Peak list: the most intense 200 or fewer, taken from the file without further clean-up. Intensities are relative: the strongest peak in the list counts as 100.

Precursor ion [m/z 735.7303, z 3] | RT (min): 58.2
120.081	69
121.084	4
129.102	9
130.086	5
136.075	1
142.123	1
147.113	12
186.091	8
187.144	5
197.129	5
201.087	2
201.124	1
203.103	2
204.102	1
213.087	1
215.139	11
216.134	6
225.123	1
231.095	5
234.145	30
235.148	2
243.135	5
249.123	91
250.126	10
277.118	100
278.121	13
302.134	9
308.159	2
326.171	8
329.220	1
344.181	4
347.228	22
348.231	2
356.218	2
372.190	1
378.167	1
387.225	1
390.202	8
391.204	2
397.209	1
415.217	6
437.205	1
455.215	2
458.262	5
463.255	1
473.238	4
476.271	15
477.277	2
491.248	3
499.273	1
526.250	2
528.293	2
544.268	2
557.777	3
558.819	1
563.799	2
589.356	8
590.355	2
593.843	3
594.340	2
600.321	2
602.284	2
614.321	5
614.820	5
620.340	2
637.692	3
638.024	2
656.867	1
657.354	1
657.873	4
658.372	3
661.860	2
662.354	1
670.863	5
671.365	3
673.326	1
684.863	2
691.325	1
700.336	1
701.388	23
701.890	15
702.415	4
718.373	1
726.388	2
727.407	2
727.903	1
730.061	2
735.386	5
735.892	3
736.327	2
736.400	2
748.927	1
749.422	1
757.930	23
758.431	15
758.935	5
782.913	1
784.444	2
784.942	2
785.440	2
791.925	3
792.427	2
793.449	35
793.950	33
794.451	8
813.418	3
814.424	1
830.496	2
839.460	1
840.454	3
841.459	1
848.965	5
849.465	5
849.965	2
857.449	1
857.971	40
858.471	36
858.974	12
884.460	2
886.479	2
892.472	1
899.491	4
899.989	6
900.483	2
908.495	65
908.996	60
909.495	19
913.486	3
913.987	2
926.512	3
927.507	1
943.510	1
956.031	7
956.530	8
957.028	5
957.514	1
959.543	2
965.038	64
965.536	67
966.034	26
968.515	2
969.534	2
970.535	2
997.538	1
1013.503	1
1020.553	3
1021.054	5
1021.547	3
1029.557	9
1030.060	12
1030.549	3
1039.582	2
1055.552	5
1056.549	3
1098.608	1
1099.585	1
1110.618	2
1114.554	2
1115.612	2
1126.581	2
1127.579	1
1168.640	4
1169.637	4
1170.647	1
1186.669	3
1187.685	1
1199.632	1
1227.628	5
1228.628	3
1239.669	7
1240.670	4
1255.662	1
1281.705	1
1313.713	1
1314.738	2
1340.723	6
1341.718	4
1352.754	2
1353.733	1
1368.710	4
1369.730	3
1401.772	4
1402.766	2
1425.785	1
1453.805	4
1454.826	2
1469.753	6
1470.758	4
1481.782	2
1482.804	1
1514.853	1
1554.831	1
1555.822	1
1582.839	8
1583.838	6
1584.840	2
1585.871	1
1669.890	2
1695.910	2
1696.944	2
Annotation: y1 +K at 147.113, y2 +S at 234.145, y3 +L at 347.228, y4 +E at 476.271, y5 +L at 589.356, y7 +QL at 830.496, y8 +E at 959.543, y10 +AR at 1186.669, y10++ at 593.843, y11 +Q at 1314.738, y11++ at 657.873, y12 +S at 1401.772, y12++ at 701.388, y13 +L at 1514.853, y13++ at 757.930, y14++ +A at 793.449, y15++ +E at 857.971, y16++ +T at 908.495, y17++ +L at 965.038, y18++ +E at 1029.557, b2 +FE at 277.118, b3 +L at 390.202, b4 +T at 491.248, b6 +EA at 691.325, y1-H2O at 129.102, y1-NH3 at 130.086, y2-H2O at 216.134, y3-H2O at 329.220, y4-H2O at 458.262, y9-NH3 at 1098.608, y13-H2O++ at 748.927, y13-NH3++ at 749.422, y14-H2O++ at 784.444, y14-NH3++ at 784.942, y15-H2O++ at 848.965, y16-H2O++ at 899.491, y16-NH3++ at 899.989, y17-H2O++ at 956.031, y18-H2O++ at 1020.553, b3-H2O at 372.190, b4-H2O at 473.238, b5-H2O at 602.284, b6-H2O at 673.326, a2 at 249.123, a4 at 463.255, prec-NH3+++ at 730.061, internal LT-CO at 187.144, internal LT-H2O at 197.129, internal EA at 201.087, internal LS at 201.124, internal LT at 215.139, internal EL-H2O at 225.123, internal EL at 243.135, internal TEA at 302.134, internal ELT-H2O at 326.171, internal ELT at 344.181, internal LLE at 356.218, internal LTEA at 415.217, Imm-F at 120.081, Imm-F isotope at 121.084, y2 isotope at 235.148, a2 isotope at 250.126, b2 isotope at 278.121, y3 isotope at 348.231, b3 isotope at 391.204, y4 isotope at 477.277, y5 isotope at 590.355, y10++ isotope at 594.340, y11++ isotope at 658.372, y12++ isotope at 701.890, y13++ isotope at 758.431, y13++ 2nd isotope at 758.935, y14-NH3++ isotope at 785.440, y14++ isotope at 793.950, y14++ 2nd isotope at 794.451, y15-H2O++ isotope at 849.465, y15-H2O++ 2nd isotope at 849.965, y15++ isotope at 858.471, y15++ 2nd isotope at 858.974, y16++ isotope at 908.996, y16++ 2nd isotope at 909.495, y17-H2O++ isotope at 956.530, y17-H2O++ 2nd isotope at 957.028, y17++ isotope at 965.536, y17++ 2nd isotope at 966.034, y18-H2O++ isotope at 1021.054, y18-H2O++ 2nd isotope at 1021.547, y18++ isotope at 1030.060, y12 isotope at 1402.766
Likeliest peptide: FELTEALSQAREQLLELSK [0.99]
Theoretical neutral mass: 2204.1689 Da; Share of listed intensity explained: 81%; Measured neutral mass: 2204.169 Da

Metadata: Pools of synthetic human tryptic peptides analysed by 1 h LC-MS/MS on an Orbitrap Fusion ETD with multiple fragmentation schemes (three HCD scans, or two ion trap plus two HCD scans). Experimental condition: run type: standard. Acquired with HCD fragmentation. Origin: chemical peptide synthesis.